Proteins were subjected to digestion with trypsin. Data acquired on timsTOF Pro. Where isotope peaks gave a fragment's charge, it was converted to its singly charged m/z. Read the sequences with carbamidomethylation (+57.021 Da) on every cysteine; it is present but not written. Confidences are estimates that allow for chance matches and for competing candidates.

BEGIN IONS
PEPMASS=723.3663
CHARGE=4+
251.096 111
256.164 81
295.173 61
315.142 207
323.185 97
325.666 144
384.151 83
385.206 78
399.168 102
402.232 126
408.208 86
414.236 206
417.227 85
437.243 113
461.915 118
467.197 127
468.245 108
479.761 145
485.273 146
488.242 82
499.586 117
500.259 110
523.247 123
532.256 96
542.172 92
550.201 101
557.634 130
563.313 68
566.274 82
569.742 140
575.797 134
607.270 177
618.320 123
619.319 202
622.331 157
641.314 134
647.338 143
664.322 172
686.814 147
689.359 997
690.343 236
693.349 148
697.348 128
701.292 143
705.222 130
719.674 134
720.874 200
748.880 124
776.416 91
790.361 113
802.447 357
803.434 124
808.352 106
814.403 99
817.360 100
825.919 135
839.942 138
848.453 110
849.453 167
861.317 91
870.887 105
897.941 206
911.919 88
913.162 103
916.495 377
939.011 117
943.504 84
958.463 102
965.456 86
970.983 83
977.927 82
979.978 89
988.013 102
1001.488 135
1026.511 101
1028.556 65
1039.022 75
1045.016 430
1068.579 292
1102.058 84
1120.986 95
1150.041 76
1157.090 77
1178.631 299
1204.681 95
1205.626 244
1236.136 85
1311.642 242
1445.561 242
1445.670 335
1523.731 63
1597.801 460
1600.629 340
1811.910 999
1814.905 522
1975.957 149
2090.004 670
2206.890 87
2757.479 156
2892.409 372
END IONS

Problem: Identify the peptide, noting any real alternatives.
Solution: GKVEAHFSLVHYAGTVDYNIAGWLDK
Confidence: 0.99

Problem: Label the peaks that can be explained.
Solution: 618.320 -> y5, 689.359 -> y6, 802.447 -> y7, 916.495 -> y8, 647.338 -> y11^2, 641.314 -> y17^3, 414.236 -> b4, 485.273 -> b5, 622.331 -> b6, 385.206 -> b7^2, 1068.579 -> b10, 1205.626 -> b11, 748.880 -> b14^2, 499.586 -> b14^3, 1597.801 -> b15, 1811.910 -> b17, 1045.016 -> b19^2, 468.245 -> b5-NH3, 839.942 -> b16-H2O^2, 897.941 -> b17-NH3^2, 1157.090 -> b22-NH3^2